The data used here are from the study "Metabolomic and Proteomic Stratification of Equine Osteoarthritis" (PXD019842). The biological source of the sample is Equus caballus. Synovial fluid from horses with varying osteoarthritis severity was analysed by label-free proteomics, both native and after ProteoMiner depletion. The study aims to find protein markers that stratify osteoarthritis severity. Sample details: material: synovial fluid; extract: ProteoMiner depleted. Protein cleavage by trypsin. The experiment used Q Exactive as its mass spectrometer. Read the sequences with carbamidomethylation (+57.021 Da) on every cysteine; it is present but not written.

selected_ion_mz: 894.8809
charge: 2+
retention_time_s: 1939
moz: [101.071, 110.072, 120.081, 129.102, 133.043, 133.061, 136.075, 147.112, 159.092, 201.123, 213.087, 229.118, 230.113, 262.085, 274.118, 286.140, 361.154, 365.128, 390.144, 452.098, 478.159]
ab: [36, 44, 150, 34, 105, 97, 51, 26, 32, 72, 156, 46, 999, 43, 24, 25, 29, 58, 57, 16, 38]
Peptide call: DLGSFSENM[Oxidation]VVFGCPN (90%)
Calculated monoisotopic mass: 1787.7495 Da | Precursor mass error: -1.2 ppm | Intensity explained: 88% | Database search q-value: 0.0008 | From protein: Complement C3 (C3, A0A9L0RG95) | Stretches of unproven order: D1-L2, S4-G13
Ion assignments:
ion	m/z
y1	133.061
y2	230.113
y3	390.144
b2	229.118
b3	286.140
y2-NH3	213.087
a2	201.123
internal NM[Oxidation]	262.085
internal NM[Oxidation]V	361.154
internal FGC	365.128
internal SENM[Oxidation]	478.159
F immonium	120.081
C(cam) immonium	133.043